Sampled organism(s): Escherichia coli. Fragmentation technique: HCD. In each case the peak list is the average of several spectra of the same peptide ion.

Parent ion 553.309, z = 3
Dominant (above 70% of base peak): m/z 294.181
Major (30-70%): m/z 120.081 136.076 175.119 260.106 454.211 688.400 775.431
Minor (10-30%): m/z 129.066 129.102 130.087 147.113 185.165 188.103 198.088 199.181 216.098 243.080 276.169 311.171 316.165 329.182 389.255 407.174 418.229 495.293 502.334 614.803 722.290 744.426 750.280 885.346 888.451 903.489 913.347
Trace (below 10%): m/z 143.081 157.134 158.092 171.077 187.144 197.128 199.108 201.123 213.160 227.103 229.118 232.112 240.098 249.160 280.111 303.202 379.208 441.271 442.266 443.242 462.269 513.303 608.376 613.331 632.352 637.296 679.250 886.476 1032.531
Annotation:
175.119  y1
276.169  y2
389.255  y3
502.334  y4
688.400  y6
775.431  y7
903.489  y8
1032.531  y9
216.098  b2
329.182  b3
442.266  b4
513.303  b5
158.092  y1-NH3
443.242  y8-H2O++
198.088  b2-H2O
311.171  b3-H2O
495.293  b5-H2O
608.376  b6-H2O
188.103  a2
ID: NTILALEQSGELLTR, probability 99%
Protein's organism: Escherichia coli | Stretches of unproven order: N1-T2, G10-E11